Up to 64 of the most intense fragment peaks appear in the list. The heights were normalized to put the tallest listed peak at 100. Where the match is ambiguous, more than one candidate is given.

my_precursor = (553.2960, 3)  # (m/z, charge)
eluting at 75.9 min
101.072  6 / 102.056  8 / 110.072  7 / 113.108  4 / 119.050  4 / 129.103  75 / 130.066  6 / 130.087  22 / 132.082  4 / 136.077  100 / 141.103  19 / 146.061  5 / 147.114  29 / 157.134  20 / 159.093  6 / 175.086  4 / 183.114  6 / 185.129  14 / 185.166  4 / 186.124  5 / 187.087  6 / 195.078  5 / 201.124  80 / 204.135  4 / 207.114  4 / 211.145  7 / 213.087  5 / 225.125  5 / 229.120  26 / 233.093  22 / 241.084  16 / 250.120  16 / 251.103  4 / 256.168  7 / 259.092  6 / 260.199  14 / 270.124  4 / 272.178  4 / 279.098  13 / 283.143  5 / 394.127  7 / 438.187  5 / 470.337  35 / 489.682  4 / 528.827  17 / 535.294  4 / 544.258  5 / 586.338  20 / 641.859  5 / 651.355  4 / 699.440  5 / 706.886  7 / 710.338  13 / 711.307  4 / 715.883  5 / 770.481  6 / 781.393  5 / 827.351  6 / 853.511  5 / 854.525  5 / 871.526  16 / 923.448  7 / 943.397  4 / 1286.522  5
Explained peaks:
- y1 +K, 147.114
- y2 +L, 260.199
- y4 +PL, 470.337
- y6 +TQ, 699.440
- y7 +A, 770.481
- y8 +T, 871.526
- y10++ +GK, 528.827
- y11++ +D, 586.338
- b2 +VE, 229.120
- y1-H2O, 129.103
- y1-NH3, 130.087
- y8-H2O, 853.511
- y12-H2O++, 641.859
- a2, 201.124
- Q immonium, 101.072
- E immonium, 102.056
Matches:
1) VEEEDGKTATQPLLK	99%
PTMs: none
Theoretical neutral mass: 1656.8570 Da
Error: +5.5 ppm
Share of listed intensity explained: 46%
Bond coverage: 9 of 14
Protein match: Solute carrier family 12 member 2 (SLC12A2, P55011)
Position in protein: 977-991
Species: Homo sapiens

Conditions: This sample is of Homo sapiens origin. Conditions of this sample: material: cell line. The sample was digested using trypsin. The method of fragmentation was HCD.